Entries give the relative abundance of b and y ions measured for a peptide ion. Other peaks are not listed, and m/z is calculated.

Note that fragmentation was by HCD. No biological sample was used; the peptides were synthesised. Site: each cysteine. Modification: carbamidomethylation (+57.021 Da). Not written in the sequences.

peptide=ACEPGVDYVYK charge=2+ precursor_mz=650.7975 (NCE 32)
peak 147.113 9 (y1)
peak 232.075 100 (b2)
peak 310.176 25 (y2)
peak 361.118 22 (b3)
peak 409.245 11 (y3)
peak 470.742 27 (y8^2)
peak 572.308 21 (y4)
peak 615.279 3 (y10^2)
peak 687.335 17 (y5)
peak 786.403 4 (y6)
peak 843.425 14 (y7)
peak 940.477 98 (y8)
peak 1069.520 13 (y9)

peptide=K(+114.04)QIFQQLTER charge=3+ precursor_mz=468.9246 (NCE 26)
peak 175.119 9 (y1)
peak 203.108 2 (y3^2)
peak 242.648 1 (b3^2)
peak 259.650 6 (y4^2)
peak 304.162 12 (y2)
peak 316.182 8 (b4^2)
peak 323.680 4 (y5^2)
peak 371.204 23 (b2)
peak 380.211 24 (b5^2)
peak 387.709 3 (y6^2)
peak 405.209 100 (y3)
peak 444.240 17 (b6^2)
peak 461.243 4 (y7^2)
peak 484.288 57 (b3)
peak 500.782 2 (b7^2)
peak 517.785 1 (y8^2)
peak 518.293 91 (y4)
peak 631.356 47 (b4)
peak 646.352 71 (y5)
peak 759.415 25 (b5)
peak 774.410 15 (y6)
peak 887.473 22 (b6)
peak 921.479 3 (y7)
peak 1000.557 1 (b7)

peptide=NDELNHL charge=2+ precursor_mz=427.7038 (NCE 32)
peak 132.102 26 (y1)
peak 230.077 34 (b2)
peak 269.161 100 (y2)
peak 359.120 13 (b3)
peak 383.204 79 (y3)
peak 496.288 49 (y4)
peak 625.330 20 (y5)
peak 740.357 19 (y6)

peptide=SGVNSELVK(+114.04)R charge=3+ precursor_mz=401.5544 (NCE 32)
peak 145.061 16 (b2)
peak 175.119 37 (y1)
peak 244.129 13 (b3)
peak 258.666 4 (y3^2)
peak 358.172 8 (b4)
peak 417.257 74 (y2)
peak 445.204 10 (b5)
peak 516.325 100 (y3)
peak 574.247 4 (b6)
peak 629.409 85 (y4)
peak 758.452 26 (y5)
peak 845.484 33 (y6)
peak 959.527 14 (y7)

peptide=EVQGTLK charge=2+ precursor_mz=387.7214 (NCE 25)
peak 147.113 39 (y1)
peak 229.118 8 (b2)
peak 260.197 20 (y2)
peak 273.666 7 (y5^2)
peak 418.266 100 (y4)
peak 515.246 7 (b5)
peak 546.325 53 (y5)